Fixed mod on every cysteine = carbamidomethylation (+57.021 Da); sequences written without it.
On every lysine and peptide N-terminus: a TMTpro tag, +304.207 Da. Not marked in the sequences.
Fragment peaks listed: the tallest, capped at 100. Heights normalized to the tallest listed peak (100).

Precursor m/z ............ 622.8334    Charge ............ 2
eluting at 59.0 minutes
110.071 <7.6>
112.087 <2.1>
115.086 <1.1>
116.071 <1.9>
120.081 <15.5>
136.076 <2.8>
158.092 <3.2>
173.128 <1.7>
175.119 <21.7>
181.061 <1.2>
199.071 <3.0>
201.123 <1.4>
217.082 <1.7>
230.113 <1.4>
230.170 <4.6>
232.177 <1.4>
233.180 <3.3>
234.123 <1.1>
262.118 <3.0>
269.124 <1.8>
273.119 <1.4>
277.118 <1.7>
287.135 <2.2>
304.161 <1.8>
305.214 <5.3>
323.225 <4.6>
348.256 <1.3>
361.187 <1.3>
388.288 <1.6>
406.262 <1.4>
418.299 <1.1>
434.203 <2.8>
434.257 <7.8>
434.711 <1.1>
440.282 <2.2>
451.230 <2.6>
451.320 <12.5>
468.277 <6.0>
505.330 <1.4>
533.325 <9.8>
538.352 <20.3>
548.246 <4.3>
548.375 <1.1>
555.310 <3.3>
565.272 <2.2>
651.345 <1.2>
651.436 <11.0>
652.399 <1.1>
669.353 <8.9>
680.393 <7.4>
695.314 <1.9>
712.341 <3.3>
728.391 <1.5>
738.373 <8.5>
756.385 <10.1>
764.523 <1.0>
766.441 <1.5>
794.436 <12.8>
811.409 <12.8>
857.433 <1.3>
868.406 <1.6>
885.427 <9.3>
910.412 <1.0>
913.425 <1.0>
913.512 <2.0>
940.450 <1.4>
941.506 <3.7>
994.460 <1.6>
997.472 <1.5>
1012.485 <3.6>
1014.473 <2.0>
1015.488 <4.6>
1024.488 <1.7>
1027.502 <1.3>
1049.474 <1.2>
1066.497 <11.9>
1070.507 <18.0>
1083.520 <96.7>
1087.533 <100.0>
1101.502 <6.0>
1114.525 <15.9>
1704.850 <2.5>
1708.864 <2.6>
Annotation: y1 +R at 175.119, y2 +E at 304.161, y3 +F at 451.230, y4 +N at 565.272, y5 +F at 712.341, y6 +V at 811.409, b1 +E at 434.257, b2 +V at 533.325, b3 +F at 680.393, b4 +N at 794.436, b5 +F at 941.506, y1-NH3 at 158.092, y2-NH3 at 287.135, y3-NH3 at 434.203, y4-NH3 at 548.246, y5-NH3 at 695.314, a1 at 406.262, a2 at 505.330, a3 at 652.399, a4 at 766.441, a5 at 913.512, int VFN at 361.187, immonium R-NH3 at 112.087, immonium F at 120.081, intact tag at 305.214
What it could be: {"EVFNFER": "99%"}
Mods: only the fixed ones; Theoretical neutral mass: 1243.6522 Da; Mass error: +0.1 ppm; Matched intensity: 24%; Bond coverage: 6 of 6; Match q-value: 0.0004
Another precursor seems to contribute: YSNSEESLLSK, 3+, precursor 622.34. Ions: y1 at 451.320, y2 at 538.352, b2 at 555.310, y3 at 651.436, b3 at 669.353, b4 at 756.385, y4 at 764.523, b5 at 885.427, b6 at 1014.473, b7 at 1101.502

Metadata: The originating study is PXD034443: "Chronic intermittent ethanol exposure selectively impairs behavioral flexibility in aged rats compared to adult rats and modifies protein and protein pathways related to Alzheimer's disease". The sample was sourced from Rattus norvegicus. The sample was digested using trypsin. Instrument used: Q Exactive HF.